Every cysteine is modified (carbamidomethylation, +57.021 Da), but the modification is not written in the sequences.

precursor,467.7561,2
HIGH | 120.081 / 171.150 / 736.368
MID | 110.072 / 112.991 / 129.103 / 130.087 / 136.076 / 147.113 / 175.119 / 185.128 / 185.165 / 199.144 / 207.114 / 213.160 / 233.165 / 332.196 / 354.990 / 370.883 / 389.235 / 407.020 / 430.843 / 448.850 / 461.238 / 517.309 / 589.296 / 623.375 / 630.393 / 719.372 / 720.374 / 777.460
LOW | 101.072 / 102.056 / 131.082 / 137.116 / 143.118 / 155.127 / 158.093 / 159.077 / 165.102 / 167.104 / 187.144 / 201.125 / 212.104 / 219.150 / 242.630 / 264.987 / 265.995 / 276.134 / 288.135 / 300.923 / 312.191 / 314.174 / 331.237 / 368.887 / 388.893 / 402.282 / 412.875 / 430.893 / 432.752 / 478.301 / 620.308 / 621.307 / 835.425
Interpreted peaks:
185.128	y1
332.196	y2
461.238	y3
589.296	y4
736.368	y5
835.425	y6
199.144	b2
171.150	a2
101.072	Imm-Q
102.056	Imm-E
120.081	Imm-F
Call: VVFQEFR[Label:13C(6)15N(4)]
Confidence in the match: 99%
Mods: a heavy SILAC label on R7; Calculated mass: 933.4948 Da; Precursor mass error: +3.1 ppm; Cleavages seen: 6 of 6; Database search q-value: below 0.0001; Protein: Myosin-9 (MYH9, P35579); Location: 712-718; Precursor neutral mass: 933.498 Da

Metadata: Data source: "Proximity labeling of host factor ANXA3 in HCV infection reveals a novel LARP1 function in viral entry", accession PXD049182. Enzyme used for proteolysis: trypsin. Measured on Q Exactive (HCD).